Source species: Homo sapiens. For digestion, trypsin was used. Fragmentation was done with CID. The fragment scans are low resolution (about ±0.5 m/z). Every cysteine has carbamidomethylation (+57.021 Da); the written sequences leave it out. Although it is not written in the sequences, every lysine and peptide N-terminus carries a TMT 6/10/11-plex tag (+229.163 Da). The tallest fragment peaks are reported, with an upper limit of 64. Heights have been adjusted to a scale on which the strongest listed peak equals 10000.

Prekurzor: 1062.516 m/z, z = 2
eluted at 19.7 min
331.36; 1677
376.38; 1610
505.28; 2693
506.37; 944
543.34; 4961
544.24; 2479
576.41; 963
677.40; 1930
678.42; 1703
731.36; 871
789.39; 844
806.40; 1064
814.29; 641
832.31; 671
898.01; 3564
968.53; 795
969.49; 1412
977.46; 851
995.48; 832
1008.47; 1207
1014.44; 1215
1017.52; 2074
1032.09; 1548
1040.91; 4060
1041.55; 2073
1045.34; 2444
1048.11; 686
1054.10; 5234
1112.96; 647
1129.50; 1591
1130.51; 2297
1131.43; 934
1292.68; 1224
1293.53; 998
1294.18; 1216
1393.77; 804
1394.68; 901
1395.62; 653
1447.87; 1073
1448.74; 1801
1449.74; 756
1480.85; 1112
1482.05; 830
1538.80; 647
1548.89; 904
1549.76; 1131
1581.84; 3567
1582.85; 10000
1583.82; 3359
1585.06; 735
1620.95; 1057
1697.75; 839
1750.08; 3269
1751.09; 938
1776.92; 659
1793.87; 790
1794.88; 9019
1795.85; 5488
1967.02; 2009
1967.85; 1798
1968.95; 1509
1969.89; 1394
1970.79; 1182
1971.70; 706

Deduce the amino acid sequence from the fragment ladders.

Precursor m/z 1062.516 at 2+ works out to 2123.017 Da neutral mass.

y-ion series, C-terminus onward, starting at 19.018 (water plus a proton):
y1 376.38: +357.36 = K(+229.16)
y2 505.28: +128.90 = E
y3 576.41: +71.13 = A
y4 677.40: +100.99 = T
y5 806.40: +129.00 = E
y6 969.49: +163.09 = Y
y7 1129.50: +160.01 = C(+57.02)
y8 1292.68: +163.18 = Y
y9 1393.77: +101.09 = T
y10 1480.85: +87.08 = S
y11 1581.84: +100.99 = T
y13 1793.87: +212.03 = perhaps D + P, or L/I + V (order unknown)
Spacing between the final y ion and MH+: 330.15 = T with the terminal +229.16

b series, N-terminal residue first, counted from a proton (1.007):
b1 331.36: +330.35 = T with the terminal +229.16
b3 543.34: +211.98 = perhaps D + P, or L/I + V (order unknown)
b5 731.36: +188.02 = perhaps G + M, or S + T (order unknown)
b6 832.31: +100.95 = T
b7 995.48: +163.17 = Y
b 1447.87: +452.39 = a gap, not read here
b 1548.89: +101.02 = T
Last b -> MH+ - H2O (whole peptide): 557.12 = a gap, not read here

Combined: T{211.98}TSTYCYETAEK. These steps give only the mass of each gap.

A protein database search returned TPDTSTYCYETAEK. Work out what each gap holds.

The gap of 211.98 is PD, calculated 212.080.
Total: 2123.013 Da calculated, 2123.017 Da from the precursor.

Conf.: very high
Interpreted peaks: 543.34 -> b3 | 1581.84 -> y11 | 505.28 -> y2 | 677.40 -> y4 | 331.36 -> b1 | 376.38 -> y1 | 1129.50 -> y7 | 969.49 -> y6 | 1292.68 -> y8 | 1480.85 -> y10 | 1447.87 -> b10 | 806.40 -> y5 | 1293.53 -> y8 13C | 576.41 -> y3 | 506.37 -> y2 13C | 1548.89 -> b11 | 731.36 -> b5 | 977.46 -> b7-H2O | 789.39 -> y5-NH3 | 995.48 -> b7 | 1482.05 -> y10 13C | 1393.77 -> y9 | 1793.87 -> y13 | 832.31 -> b6 | 1776.92 -> y13-NH3 | 814.29 -> b6-H2O